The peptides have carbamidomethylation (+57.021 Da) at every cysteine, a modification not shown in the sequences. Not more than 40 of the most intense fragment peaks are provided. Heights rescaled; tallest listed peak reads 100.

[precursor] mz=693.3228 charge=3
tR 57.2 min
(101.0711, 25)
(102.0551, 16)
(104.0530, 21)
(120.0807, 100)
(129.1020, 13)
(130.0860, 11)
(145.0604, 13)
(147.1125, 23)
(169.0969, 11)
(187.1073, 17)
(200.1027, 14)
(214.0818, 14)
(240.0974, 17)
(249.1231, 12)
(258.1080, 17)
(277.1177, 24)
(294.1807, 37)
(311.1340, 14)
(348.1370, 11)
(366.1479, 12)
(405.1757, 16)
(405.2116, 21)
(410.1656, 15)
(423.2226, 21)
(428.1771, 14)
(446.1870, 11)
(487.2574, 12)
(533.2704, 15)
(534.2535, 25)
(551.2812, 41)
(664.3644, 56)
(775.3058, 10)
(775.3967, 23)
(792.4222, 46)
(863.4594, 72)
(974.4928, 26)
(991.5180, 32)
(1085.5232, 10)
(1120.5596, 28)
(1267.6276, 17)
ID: GSSN(deam)VFSMFEQAQIQEFK, probable, 95%
Mods: deamidation on N4
From protein: Myosin regulatory light chain 2, atrial isoform (MYL7, Q01449)
Protein positions: 21-38
Measured neutral mass: 2076.947 Da
Assigned peaks: 101.0711 imm(Q), 102.0551 imm(E), 104.0530 imm(M), 120.0807 imm(F), 129.1020 y1-H2O+, 130.0860 y1-NH3+, 145.0604 b2+, 147.1125 y1+, 200.1027 int(QA), 214.0818 b3-H2O+, 240.0974 int(EQ-H2O), 249.1231 int(FE-CO), 258.1080 int(EQ), 277.1177 int(FE), 294.1807 y2+, 348.1370 int(FSM-H2O), 366.1479 int(FSM), 405.1757 int(FEQ), 405.2116 y3-H2O+, 423.2226 y3+, 428.1771 b5-H2O+, 446.1870 b5+, 487.2574 y8-H2O++, 533.2704 y4-H2O+, 534.2535 y4-NH3+, 551.2812 y4+, 664.3644 y5+, 775.3967 y6-NH3+, 792.4222 y6+, 863.4594 y7+, 974.4928 y8-NH3+, 991.5180 y8+, 1120.5596 y9+, 1267.6276 y10+

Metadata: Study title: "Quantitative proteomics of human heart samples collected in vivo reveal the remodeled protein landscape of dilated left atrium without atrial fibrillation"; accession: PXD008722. Species: Homo sapiens. Sample details: material: right atrium biopsy; clinical group: mitral valve regurgitation; fraction: 2. The protease here was trypsin. The measurements used Q Exactive as the mass spectrometer and HCD for fragmentation.